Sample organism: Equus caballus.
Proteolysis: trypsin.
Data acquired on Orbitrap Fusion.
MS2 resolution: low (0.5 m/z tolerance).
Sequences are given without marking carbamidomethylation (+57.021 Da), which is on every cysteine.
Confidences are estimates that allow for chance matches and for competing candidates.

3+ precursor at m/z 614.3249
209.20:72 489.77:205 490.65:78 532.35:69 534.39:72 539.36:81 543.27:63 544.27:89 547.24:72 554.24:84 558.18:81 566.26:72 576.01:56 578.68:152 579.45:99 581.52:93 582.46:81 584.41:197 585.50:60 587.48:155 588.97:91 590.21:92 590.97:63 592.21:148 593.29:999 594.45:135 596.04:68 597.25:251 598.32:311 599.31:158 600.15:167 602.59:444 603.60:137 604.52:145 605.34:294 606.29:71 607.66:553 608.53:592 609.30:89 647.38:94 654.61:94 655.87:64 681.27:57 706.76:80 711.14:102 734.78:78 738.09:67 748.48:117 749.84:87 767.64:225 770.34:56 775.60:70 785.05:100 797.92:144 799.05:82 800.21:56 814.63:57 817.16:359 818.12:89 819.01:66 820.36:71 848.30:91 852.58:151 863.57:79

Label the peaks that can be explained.
592.21 -> y6, 489.77 -> y10^2, 547.24 -> y11^2, 654.61 -> y13^2, 711.14 -> y14^2, 767.64 -> y15^2, 817.16 -> y16^2, 852.58 -> y17^2, 209.20 -> b2, 534.39 -> b5, 647.38 -> b6, 748.48 -> b7, 863.57 -> b8, 848.30 -> b17^2, 608.53 -> precursor-18^3

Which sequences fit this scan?
HAVILLTDGKSNM(+15.99)GGSPK
Assignment confidence: 99%

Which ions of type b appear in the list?
b2, b5, b6, b7, b8 and b17.